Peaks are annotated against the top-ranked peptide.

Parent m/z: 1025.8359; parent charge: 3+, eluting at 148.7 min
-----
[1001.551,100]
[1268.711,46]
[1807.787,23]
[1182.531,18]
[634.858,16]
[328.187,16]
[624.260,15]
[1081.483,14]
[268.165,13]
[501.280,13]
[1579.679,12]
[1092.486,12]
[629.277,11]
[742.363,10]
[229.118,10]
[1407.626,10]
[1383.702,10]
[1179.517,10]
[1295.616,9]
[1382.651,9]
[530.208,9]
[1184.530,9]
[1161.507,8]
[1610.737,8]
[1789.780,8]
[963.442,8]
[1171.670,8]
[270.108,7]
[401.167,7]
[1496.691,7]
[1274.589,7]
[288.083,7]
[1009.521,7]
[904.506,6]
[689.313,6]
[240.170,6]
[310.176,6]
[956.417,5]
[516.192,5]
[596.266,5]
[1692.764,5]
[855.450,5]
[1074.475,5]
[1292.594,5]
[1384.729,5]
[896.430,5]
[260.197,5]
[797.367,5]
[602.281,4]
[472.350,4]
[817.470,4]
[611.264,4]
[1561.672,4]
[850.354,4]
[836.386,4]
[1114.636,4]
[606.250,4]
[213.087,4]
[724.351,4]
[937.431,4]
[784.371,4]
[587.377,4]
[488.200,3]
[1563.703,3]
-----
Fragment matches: y9 (1001.551), y12 (1268.711), b16 (1807.787), y12²⁺ (634.858), DVI internal (328.187), b5 (624.260), PGL internal (268.165), y9²⁺ (501.280), b14 (1579.679), b9 (1092.486), PSTEDV internal (629.277), LD internal (229.118), b12 (1407.626), b10 (1179.517), PSTED internal (530.208), b10-H2O (1161.507), b16-H2O (1789.780), b8 (963.442), DPG internal (270.108), LDGD internal (401.167), b11-H2O (1274.589), DGD internal (288.083), y8 (904.506), a5 (596.266), b15 (1692.764), b9-H2O (1074.475), b11 (1292.594), y2 (260.197), y4 (472.350), y7 (817.470), b14-H2O (1561.672), b7 (850.354), y10 (1114.636), b5-H2O (606.250), DP internal (213.087), y5 (587.377)
Sequence: EDELHPELESLDGDLDPGLPSTEDVILK
P(correct): 0.99
Monoisotopic mass: 3074.4819 Da
Error: +1.3 ppm
Explained intensity: 70%
Backbone bonds with an ion: 17 of 27
From protein: ARF GTPase-activating protein GIT1 (Git1, Q68FF6)
Residues: 630-657
Protein's organism: Mus musculus
Neutral mass: 3074.486 Da
Stretches of unproven order: E1-H5, P6-E7, G13-D14, P17-G18, T22-E23, V25-I26, L27-K28

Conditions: Sampled organism(s): Mus musculus. Protease used: trypsin. Run on Q Exactive Plus, fragmented with HCD.